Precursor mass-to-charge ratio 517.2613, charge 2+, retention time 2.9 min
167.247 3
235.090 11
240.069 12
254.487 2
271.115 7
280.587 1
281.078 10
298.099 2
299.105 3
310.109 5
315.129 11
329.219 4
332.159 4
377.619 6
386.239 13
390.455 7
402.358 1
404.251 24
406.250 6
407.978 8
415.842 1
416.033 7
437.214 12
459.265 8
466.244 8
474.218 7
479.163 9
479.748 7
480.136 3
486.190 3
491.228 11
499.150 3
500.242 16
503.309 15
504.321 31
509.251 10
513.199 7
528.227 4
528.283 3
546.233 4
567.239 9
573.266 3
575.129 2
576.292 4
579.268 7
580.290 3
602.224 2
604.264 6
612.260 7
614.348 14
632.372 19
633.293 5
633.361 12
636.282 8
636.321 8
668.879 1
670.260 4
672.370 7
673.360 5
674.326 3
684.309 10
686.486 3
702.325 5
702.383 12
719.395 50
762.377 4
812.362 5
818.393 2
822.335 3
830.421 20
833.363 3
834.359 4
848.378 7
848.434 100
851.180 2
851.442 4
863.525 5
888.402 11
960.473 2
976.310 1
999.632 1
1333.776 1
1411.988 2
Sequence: NAESQKQTK
Est. probability: 80%
Close rivals: none found
Neutral mass: 1032.508 Da
What each peak is: b3-NH3 (298.099), b3 (315.129), y4 (504.321), b5-NH3 (513.199), y5 (632.372), y6-NH3 (702.383), y6 (719.395), y7-H2O (830.421), y7 (848.434)

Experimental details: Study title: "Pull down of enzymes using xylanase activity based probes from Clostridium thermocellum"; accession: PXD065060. Organism: Acetivibrio thermocellus DSM 2360. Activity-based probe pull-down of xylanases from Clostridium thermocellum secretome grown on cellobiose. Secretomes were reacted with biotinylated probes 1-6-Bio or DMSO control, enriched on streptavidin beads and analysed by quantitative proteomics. Sample details: strain: DSM 2360; material: secretome; medium: MTC medium with cellobiose. The proteins were cleaved with trypsin. Data were collected on timsTOF HT.